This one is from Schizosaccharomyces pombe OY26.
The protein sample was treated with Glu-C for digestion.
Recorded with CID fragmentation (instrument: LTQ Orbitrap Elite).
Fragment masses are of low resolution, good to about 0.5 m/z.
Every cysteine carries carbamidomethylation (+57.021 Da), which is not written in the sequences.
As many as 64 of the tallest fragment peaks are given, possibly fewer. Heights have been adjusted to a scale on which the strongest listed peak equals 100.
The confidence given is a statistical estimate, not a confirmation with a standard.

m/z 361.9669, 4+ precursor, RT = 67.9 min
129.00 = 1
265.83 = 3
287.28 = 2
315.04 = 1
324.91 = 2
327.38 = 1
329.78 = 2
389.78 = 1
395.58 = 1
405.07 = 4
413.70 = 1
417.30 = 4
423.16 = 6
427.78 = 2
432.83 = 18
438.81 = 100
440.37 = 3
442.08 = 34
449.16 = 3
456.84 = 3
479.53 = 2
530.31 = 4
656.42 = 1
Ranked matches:
1. MTRVIWKIIRE (high, 99%)
Modifications: none
Precursor error: +0.0 ppm
Cleavages seen: 5 of 10
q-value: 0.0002
Observed mass: 1443.838 Da
Order not fixed by the main ion series: R3-I5, W6-K7, I9-E11
Fragment ions:
y4^2: 265.83
y9^3: 405.07
y3: 417.30
y6^2: 423.16
y10-18^3: 432.83
y10^3: 438.81
y4: 530.31